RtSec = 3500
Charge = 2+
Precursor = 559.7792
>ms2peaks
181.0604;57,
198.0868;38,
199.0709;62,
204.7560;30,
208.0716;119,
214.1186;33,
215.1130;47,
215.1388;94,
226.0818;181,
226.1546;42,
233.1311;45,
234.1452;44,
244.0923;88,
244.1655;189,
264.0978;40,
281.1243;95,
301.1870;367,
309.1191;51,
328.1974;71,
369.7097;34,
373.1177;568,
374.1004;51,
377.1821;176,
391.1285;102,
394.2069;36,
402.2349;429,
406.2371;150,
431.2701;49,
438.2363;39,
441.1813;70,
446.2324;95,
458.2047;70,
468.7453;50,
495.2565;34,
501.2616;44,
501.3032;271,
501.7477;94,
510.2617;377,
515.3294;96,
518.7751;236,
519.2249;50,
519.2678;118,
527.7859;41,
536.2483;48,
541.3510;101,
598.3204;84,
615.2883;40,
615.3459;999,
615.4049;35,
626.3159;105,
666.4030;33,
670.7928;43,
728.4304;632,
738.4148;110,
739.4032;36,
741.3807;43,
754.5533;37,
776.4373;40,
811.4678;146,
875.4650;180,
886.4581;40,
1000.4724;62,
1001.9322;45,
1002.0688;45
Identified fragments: 244.17 is y2+ +PK; 301.19 is y3+ +G; 402.23 is y4+ +T; 501.30 is y5+ +V; 615.35 is y6+ +N; 728.43 is y7+ +I; 875.47 is y8+ +M(+15.99); 438.24 is y8++; 495.26 is y9++ +N; 244.09 is b2+ +EN; 391.13 is b3+ +M(+15.99); 226.15 is y2-H2O+; 598.32 is y6-NH3+; 811.47 is y8-CH4SO+; 406.24 is y8-CH4SO++; 226.08 is b2-H2O+; 373.12 is b3-H2O+; 374.10 is b3-NH3+; 214.12 is int NV
Best match: ENM(+15.99)INVTGPK
Certainty: 0.99
Lower-ranked matches: none close
Theoretical neutral mass: 1117.5438 Da; Mass error: +0.1 ppm; Share of listed intensity explained: 58%; Backbone bonds with an ion: 8 of 9; Species: Chlorobaculum tepidum; Residues the ladder does not order: P9-K10

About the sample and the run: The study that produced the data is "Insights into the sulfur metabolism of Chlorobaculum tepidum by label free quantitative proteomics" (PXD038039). In terms of species, the sample is from Chlorobaculum tepidum TLS. Sample conditions: material: whole cell lysate; time: 40 hours post incubation. The peptides result from digestion with trypsin. MS/MS fragmentation: HCD.